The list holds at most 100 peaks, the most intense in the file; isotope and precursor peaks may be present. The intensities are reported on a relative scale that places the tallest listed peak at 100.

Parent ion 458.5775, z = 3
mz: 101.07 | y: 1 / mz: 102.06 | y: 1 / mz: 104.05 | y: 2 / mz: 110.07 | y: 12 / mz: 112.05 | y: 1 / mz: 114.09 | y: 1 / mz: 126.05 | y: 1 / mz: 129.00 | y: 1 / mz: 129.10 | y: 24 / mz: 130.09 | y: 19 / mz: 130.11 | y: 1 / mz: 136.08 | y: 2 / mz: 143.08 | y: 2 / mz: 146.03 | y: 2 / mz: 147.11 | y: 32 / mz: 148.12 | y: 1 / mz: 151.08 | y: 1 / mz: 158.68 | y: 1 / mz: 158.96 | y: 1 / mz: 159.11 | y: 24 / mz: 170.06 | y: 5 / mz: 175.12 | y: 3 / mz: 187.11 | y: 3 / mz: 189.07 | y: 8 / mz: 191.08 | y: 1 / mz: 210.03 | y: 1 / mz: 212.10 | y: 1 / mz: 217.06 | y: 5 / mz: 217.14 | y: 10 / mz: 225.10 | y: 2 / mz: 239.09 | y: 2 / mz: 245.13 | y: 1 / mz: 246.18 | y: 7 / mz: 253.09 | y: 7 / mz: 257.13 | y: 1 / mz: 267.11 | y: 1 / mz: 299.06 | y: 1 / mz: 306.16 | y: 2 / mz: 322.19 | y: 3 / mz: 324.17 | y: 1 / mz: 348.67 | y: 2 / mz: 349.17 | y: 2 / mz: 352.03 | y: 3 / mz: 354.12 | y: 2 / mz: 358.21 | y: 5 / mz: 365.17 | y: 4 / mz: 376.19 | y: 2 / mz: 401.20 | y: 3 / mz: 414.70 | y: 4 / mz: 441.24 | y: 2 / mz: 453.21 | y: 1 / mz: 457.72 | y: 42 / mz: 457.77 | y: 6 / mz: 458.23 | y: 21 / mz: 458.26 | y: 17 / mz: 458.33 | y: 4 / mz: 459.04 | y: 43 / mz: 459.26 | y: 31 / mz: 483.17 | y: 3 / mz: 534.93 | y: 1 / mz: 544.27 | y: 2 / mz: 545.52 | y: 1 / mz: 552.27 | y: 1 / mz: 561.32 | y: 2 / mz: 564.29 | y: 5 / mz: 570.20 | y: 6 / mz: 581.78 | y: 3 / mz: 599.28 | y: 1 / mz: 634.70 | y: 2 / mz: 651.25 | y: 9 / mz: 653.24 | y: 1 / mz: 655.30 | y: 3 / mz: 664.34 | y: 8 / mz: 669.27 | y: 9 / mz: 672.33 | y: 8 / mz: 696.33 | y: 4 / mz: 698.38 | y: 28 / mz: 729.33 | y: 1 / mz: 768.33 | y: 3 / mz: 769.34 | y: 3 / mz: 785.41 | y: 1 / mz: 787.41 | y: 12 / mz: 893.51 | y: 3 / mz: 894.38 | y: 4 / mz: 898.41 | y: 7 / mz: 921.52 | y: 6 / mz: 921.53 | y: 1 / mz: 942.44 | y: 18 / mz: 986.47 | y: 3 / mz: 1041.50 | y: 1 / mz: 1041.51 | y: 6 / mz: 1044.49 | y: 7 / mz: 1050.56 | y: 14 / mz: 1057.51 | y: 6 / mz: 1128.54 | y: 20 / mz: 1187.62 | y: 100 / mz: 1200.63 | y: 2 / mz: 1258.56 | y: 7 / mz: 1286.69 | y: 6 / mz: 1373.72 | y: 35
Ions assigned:
102.06  immonium E
110.07  immonium H
129.10  y1-H2O+
130.09  y1-NH3+
130.11  y1-H2O+ M+1
143.08  internal-AA
147.11  y1+
148.12  y1+ M+1
159.11  y3++
187.11  b2+
246.18  y2+
267.11  internal-HE
306.16  b3-H2O+
324.17  b3+
453.21  b4+
921.52  y8+
986.47  b8+
1050.56  y9+
1057.51  b9+
1128.54  b10+
1187.62  y10+
1286.69  y11+
1373.72  prec+
Proposed peptides:
* SVHETRFEAAVK (99%)
Modifications: none
Formula: C60H96N18O19
Monoisotopic mass: 1372.7099 Da
Intensity explained: 43%
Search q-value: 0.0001
Taxon: Homo sapiens
Measured neutral mass: 1372.711 Da
Stretches of unproven order: T5-E8

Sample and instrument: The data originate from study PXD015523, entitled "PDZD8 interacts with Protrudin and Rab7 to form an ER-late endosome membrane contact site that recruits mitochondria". The sample is from Homo sapiens. The study identifies interaction partners of the ER protein PDZD8 and of Protrudin (ZFYVE27) to characterise an ER–late endosome membrane contact site. Endogenous proteins were immunoprecipitated from crosslinked HCT116 cells with anti-PDZD8 or anti-Protrudin antibodies, or without antibody as control, in three biological replicates each, and analysed by label-free mass spectrometry. Experimental condition: strain: HCT116; material: cells; treatment: DSP crosslinking; extract: immunoprecipitation, on-bead tryptic digest. Proteolytic enzyme: trypsin. Mass spectrometer: Q Exactive Plus. These are deconvoluted peaks, so an ion of higher charge, the precursor included, can appear at its 1+ m/z.